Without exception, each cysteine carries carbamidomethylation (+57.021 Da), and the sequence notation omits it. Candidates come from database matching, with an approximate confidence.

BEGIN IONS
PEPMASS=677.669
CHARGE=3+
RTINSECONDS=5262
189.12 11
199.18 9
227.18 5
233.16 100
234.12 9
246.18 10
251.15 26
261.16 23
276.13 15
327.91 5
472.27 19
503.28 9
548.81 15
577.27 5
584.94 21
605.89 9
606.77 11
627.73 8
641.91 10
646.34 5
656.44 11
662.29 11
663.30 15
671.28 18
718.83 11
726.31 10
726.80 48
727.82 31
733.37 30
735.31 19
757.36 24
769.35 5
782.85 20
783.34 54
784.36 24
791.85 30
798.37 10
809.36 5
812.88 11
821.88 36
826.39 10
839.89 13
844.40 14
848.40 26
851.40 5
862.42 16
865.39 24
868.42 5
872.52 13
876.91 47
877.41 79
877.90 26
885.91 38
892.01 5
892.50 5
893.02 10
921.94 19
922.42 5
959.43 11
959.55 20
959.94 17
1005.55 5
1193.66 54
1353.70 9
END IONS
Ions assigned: 189.12 y2, 656.44 y6, 872.52 y8, 959.55 y9, 548.81 y10^2, 1193.66 y11, 1353.70 y12, 757.36 y13^2, 821.88 y14^2, 885.91 y15^2, 261.16 b2, 865.39 b14^2, 921.94 b15^2, 812.88 y14-18^2, 876.91 y15-18^2, 877.41 y15-17^2, 233.16 a2, 199.18 int(LI-28), 227.18 int(LI), 276.13 int(FQ)
Rank 1: LFQECCPHSTDRVVLIG
Reliability: high
Calculated monoisotopic mass: 2029.9714 Da
Bond coverage: 11 of 16
Protein: Heterogeneous nuclear ribonucleoprotein K (HNRNPK, P61978)
Location: 180-196

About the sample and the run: The sample under study is from Homo sapiens. The sample: run type: fraction series; material: cell lysate tryptic digest; method: 2D SCX-RP UHPLC-MS/MS, long gradients; fraction: SCX 500 mM salt step. Fragmentation mode: HCD.